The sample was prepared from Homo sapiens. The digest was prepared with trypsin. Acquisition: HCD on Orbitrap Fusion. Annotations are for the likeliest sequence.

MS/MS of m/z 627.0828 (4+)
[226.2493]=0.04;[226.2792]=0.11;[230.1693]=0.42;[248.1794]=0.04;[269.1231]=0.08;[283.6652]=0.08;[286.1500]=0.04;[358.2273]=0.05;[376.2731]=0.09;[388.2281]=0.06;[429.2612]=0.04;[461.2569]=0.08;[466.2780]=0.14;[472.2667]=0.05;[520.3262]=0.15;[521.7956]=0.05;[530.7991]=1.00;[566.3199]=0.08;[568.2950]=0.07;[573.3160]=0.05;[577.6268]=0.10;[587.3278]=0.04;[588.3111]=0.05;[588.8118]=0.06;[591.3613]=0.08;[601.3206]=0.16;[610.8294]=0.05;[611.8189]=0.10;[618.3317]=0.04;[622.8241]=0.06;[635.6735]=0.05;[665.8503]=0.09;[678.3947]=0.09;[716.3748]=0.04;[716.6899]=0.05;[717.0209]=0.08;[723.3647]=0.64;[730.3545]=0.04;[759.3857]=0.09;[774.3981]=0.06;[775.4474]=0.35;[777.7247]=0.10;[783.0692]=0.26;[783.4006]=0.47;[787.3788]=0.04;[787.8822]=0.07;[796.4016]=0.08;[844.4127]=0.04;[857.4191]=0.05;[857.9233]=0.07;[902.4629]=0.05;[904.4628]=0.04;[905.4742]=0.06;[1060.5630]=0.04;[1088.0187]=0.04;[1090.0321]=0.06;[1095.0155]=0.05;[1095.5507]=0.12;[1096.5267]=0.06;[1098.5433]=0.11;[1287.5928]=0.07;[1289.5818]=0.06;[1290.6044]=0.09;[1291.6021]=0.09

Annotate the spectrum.
230.1693 whole tag, 286.1500 internal ER, 358.2273 b2, 376.2731 y1, 388.2281 y6^2, 466.2780 y7^2, 472.2667 b4, 520.3262 y3, 521.7956 y8-H2O^2, 530.7991 y8^2, 577.6268 b12^3, 588.3111 y9^2, 588.8118 y9^2 M+1, 591.3613 y4, 622.8241 parent-NH3^4, 635.6735 y13^3, 665.8503 b9^2, 678.3947 y5, 716.3748 internal NK[+229.1629]EN[+0.9840], 723.3647 b10^2, 730.3545 b6, 775.4474 y6, 787.8822 b11^2, 857.4191 b12-NH3^2, 857.9233 b12-NH3^2 M+1

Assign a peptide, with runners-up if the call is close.
[+229.1629]-GAGGEENK[+229.1629]EN[+0.9840]ERPSAGSK[+229.1629]
Reliability: 0.99

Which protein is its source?
Signal recognition particle subunit SRP68 (SRP68, Q9UHB9), residues 32 to 49.

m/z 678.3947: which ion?
m/z 678.3947 is y5: the last 5 residues (SAGSK), charge 1+.

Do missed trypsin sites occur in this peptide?
1 in total, after K8.

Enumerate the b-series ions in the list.
b2, b4, b6, b9, b10, b11 and b12.